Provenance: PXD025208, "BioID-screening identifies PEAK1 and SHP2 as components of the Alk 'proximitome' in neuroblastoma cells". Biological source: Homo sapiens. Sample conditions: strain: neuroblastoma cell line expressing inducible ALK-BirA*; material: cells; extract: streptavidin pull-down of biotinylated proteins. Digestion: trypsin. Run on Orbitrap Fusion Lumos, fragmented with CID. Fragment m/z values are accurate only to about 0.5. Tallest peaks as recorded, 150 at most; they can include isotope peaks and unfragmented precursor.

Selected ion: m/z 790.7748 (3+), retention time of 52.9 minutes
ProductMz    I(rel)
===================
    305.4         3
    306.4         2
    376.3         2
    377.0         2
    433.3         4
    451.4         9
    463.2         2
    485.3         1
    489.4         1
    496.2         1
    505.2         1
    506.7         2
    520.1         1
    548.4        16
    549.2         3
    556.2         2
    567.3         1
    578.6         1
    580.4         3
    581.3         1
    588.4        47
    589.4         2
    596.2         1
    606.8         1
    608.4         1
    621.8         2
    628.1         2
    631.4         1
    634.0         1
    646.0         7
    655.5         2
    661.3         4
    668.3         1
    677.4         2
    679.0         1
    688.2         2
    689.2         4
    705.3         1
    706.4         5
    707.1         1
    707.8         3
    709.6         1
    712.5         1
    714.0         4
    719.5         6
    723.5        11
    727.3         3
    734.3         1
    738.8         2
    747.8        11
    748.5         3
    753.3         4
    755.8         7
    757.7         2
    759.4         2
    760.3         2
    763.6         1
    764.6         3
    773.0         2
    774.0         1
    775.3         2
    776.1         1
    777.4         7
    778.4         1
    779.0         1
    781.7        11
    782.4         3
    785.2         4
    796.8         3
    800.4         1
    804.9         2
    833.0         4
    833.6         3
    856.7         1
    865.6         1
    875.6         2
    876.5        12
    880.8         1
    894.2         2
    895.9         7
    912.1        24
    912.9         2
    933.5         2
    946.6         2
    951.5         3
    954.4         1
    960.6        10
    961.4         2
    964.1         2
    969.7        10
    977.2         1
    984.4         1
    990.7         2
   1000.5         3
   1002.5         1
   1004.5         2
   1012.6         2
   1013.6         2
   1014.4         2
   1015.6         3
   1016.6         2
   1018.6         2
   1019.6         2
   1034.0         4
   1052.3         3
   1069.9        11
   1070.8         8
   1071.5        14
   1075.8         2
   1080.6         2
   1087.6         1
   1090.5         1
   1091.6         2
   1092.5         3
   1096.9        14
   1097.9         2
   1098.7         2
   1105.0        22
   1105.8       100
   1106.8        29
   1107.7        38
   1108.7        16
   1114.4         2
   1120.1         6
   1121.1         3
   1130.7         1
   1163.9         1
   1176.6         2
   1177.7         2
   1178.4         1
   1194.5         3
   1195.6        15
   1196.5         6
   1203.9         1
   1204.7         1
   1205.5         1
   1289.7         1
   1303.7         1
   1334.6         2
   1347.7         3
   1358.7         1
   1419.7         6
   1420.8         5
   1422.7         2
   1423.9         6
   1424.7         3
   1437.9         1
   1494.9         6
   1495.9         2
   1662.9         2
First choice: [+304.2071]-QDSAAVGFDYK[+304.2071]EK[+304.2071], probability 99%
Monoisotopic mass: 2369.3049 Da; Error: -1.0 ppm; Cleavages seen: 9 of 12; Neutral mass: 2369.303 Da
Ion assignments: 451.4 -> y1 | 548.4 -> b2 | 580.4 -> y2 | 581.3 -> y2 M+1 | 588.4 -> y4 2+ | 706.4 -> b4 | 719.5 -> y6 2+ | 747.8 -> y7 2+ | 777.4 -> b5 | 778.4 -> b5 M+1 | 833.0 -> y9 2+ | 876.5 -> b6 | 895.9 -> b11 2+ | 912.1 -> y11 2+ | 933.5 -> b7 | 960.6 -> b12 2+ or y12-H2O 2+ | 969.7 -> y12 2+ | 1195.6 -> b9 | 1196.5 -> b9 M+1 | 1494.9 -> y7 | 1495.9 -> y7 M+1